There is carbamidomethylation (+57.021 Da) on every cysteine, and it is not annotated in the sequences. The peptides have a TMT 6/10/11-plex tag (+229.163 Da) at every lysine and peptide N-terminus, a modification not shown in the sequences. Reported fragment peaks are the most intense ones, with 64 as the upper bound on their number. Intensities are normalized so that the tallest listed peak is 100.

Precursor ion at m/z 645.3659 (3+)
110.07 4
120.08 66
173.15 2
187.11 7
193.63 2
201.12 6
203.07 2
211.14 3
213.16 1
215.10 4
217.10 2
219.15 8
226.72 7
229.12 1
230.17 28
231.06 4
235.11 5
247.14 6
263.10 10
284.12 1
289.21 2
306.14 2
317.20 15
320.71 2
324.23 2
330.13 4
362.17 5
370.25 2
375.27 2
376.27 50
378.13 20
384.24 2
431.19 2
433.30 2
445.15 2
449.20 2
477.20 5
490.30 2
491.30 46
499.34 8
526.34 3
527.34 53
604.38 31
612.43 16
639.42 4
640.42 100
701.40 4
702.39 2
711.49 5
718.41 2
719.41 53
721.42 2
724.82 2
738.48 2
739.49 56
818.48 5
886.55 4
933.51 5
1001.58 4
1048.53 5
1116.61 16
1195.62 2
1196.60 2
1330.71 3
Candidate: SPLIVFDDVDLDK
Conf.: 0.50
Alternative assignments: SPIIVFDDVDIDK (0.50)
Neutral mass: 1933.076 Da
Fragment annotation, taking the likeliest candidate: 640.42 is b4, 120.08 is immonium F, 739.49 is b5, 719.41 is y4, 527.34 is b3, 376.27 is y1, 491.30 is y2, 604.38 is y3, 230.17 is whole tag, 378.13 is int FDD, 1116.61 is b8, 612.43 is a4, 317.20 is b1, 263.10 is int FD, 219.15 is int VF-CO, 499.34 is a3, 187.11 is int DV-CO, 247.14 is int VF, 201.12 is int DL-CO, 818.48 is y5, 711.49 is a5, 477.20 is int VFDD, 933.51 is y6, 362.17 is int VFD, 235.11 is int FD-CO, 1048.53 is y7, 886.55 is b6, 215.10 is int DV, 231.06 is int DD, 1001.58 is b7, 330.13 is int DDV, 701.40 is y4-H2O, 1330.71 is b10, 211.14 is int PL, 324.23 is int PLI, 702.39 is y4-NH3, 445.15 is int DDVD, 289.21 is a1, 203.07 is int DD-CO, 213.16 is int IV, 229.12 is int DL

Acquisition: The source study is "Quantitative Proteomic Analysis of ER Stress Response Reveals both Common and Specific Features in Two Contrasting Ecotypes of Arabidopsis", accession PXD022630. Source organism: Arabidopsis thaliana. Digestion was done with trypsin. Instrument used: Q Exactive. Fragmentation used: HCD.